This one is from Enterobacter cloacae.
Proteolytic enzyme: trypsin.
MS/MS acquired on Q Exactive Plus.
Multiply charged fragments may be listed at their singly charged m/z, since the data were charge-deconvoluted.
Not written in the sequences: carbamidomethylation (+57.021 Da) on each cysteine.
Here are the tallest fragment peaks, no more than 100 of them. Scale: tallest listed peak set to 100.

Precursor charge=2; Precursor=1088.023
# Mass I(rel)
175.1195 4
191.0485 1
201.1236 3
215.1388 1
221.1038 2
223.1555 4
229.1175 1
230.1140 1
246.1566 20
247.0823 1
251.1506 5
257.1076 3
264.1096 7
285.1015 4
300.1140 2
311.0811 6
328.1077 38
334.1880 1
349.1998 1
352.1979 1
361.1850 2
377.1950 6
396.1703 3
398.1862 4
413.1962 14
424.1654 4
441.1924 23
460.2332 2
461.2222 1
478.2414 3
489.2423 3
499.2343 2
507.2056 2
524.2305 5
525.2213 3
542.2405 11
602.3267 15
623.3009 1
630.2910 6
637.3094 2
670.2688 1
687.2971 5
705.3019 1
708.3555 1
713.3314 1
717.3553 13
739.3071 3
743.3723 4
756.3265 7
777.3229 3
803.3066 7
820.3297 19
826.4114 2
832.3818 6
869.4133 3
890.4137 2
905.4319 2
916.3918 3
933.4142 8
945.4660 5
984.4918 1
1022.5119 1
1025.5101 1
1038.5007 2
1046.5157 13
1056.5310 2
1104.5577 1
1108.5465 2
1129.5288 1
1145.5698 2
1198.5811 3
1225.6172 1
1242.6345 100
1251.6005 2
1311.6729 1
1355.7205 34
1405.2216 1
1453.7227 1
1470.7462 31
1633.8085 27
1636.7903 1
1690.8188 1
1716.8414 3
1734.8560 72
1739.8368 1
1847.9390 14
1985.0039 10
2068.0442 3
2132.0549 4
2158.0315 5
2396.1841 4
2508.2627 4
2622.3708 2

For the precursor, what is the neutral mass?
2174.031 Da; that is (m/z − 1.00728) times 2.

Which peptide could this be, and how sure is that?
#1 (carb)-M(ox)HITYDLPVTIDDIQDAR - 90%

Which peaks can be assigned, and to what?
175.1195 = y1; 191.0485 = b1; 201.1236 = VT internal; 215.1388 = IT internal; 223.1555 = HI-CO internal; 229.1175 = DL internal; 246.1566 = y2; 251.1506 = HI internal; 264.1096 = b2-CH4SO; 300.1140 = a2; 328.1077 = b2; 334.1880 = HIT-H2O internal; 352.1979 = HIT internal; 361.1850 = y3; 377.1950 = b3-CH4SO; 413.1962 = a3; 441.1924 = b3; 478.2414 = b4-CH4SO; 489.2423 = y4; 524.2305 = b4-H2O; 542.2405 = b4; 602.3267 = y5; 687.2971 = b5-H2O; 705.3019 = b5; 717.3553 = y6; 820.3297 = b6; 832.3818 = y7; 869.4133 = b7-CH4SO; 933.4142 = b7; 945.4660 = y8; 984.4918 = y17-NH3^2; 1046.5157 = y9; 1129.5288 = b9; 1225.6172 = y11-NH3; 1242.6345 = y11; 1355.7205 = y12; 1453.7227 = y13-NH3; 1470.7462 = y13; 1633.8085 = y14; 1716.8414 = y15-H2O; 1734.8560 = y15; 1847.9390 = y16; 1985.0039 = y17

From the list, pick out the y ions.
y1, y2, y3, y4, y5, y6, y7, y8, y9, y11, y12, y13, y14, y15, y16 and y17.

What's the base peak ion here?
The ion observed at m/z 1242.6345 is y11. It represents the last 11 residues (PVTIDDIQDAR), charge 1+.

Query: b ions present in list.
b1, b2, b3, b4, b5, b6, b7 and b9.

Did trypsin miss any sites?
The peptide contains none.